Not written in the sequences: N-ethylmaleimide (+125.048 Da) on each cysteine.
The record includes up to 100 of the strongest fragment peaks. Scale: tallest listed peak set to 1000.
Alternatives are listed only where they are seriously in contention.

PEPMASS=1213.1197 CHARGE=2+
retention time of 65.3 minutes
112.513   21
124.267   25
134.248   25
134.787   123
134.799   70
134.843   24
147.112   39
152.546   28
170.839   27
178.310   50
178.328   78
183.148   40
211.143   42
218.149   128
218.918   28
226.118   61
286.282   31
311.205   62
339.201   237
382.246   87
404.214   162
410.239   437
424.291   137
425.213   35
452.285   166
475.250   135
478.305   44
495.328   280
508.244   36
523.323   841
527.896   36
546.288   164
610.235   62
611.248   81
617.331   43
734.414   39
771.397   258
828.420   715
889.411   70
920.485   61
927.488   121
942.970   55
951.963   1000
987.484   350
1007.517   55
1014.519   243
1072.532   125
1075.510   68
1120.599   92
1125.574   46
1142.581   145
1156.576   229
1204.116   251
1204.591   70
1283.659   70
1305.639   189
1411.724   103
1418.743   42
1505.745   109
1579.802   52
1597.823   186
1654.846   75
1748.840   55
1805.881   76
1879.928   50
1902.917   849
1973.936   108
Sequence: LPAGLAPGGGESLYQSVGPGAAAGEAK
Probability correct: 99%
Other possibilities: none
Mods: none | Formula: C106H169N29O36 | Theoretical neutral mass: 2424.2285 Da | Intensity explained: 89% | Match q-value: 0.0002 | Species: Rhodotorula toruloides | Neutral mass: 2424.225 Da
Annotation: 951.963 -> y21²⁺, 1902.917 -> y21, 523.323 -> b6, 828.420 -> y10, 410.239 -> internal-PAGLA, 987.484 -> y22²⁺, 495.328 -> a6, 771.397 -> y9, 1204.116 -> precursor-H2O²⁺, 1014.519 -> y12, 339.201 -> b4, 1156.576 -> y26²⁺, 1305.639 -> y14, 1597.823 -> b17, 452.285 -> b5, 546.288 -> y6, 404.214 -> y4, 1142.581 -> y13, 424.291 -> a5, 475.250 -> y5, 218.149 -> y2, 1072.532 -> y24²⁺, 927.488 -> y11, 1505.745 -> y16, 1973.936 -> y22, 1411.724 -> b15, 1120.599 -> b13, 1805.881 -> y20, 1654.846 -> b18, 1204.591 -> precursor-NH3²⁺, 1283.659 -> b14, 311.205 -> a4, 226.118 -> internal-PAG, 920.485 -> b11, 1007.517 -> b12, 942.970 -> y21-H2O²⁺, 1748.840 -> y19, 1579.802 -> b17-H2O, 1879.928 -> b21, 617.331 -> y7, 1418.743 -> y15, 211.143 -> b2, 183.148 -> a2, 147.112 -> y1, 734.414 -> b9, 425.213 -> internal-PGAAAG

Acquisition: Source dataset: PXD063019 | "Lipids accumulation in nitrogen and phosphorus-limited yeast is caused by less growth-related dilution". The study covers Yarrowia lipolytica and Rhodotorula toruloides. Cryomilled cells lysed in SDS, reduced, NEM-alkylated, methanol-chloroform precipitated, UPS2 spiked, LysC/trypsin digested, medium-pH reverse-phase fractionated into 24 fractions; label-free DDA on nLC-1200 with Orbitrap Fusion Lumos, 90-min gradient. Recorded for this sample: strain: IFO0880; material: cells; method: label-free data-dependent acquisition, Orbitrap Fusion Lumos. Proteins were digested with trypsin. The fragmentation method was HCD.